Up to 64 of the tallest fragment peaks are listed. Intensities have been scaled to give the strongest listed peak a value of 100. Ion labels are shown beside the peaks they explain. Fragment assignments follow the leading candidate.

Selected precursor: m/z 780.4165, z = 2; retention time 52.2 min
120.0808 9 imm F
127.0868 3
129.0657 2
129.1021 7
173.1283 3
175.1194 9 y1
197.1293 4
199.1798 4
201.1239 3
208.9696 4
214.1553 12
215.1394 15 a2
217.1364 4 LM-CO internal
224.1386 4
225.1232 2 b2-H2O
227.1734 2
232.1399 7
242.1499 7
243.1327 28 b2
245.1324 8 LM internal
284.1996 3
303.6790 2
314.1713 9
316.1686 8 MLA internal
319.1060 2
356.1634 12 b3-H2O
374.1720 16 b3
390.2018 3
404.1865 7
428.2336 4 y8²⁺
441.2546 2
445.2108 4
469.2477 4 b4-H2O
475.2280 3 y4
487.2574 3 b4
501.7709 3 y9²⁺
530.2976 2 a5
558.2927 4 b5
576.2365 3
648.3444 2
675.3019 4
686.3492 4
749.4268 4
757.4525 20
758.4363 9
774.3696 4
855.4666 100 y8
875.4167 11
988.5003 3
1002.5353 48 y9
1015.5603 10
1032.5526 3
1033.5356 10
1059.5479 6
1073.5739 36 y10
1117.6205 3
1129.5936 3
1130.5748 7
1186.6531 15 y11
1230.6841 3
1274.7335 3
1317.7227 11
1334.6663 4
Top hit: ELMLAFPALVNGER (0.99)
Modifications: none
Molecular formula: C70H114N18O20S
Error: +0.4 ppm
Explained intensity: 60%
Cleavages seen: 7 of 13
Precursor neutral mass: 1558.818 Da
Residues the ladder does not order: E1-L2, P7-V10, N11-E13
Probable second peptide in the scan: ILGFAALTVVGDGDGR (2+), giving b2 227.1734, y2 232.1399, y4 404.1865, y6 576.2365, y7 675.3019, y8 774.3696, y9 875.4167, y10 988.5003, y11 1059.5479, y12 1130.5748, y14 1334.6663

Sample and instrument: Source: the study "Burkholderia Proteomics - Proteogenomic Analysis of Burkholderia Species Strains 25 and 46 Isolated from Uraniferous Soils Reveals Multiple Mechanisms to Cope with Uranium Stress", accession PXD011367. The sample originates from Burkholderia sp. H5.7(2011). Recorded for this sample: strain: SRS-46; genome: SAMN08567954; material: cells; treatment: untreated (no uranium); dose: 0 µM uranium; time: 1 day; medium: 4 M medium with 0.04% yeast extract. The digest was prepared with trypsin. The mass spectrometer was Q Exactive.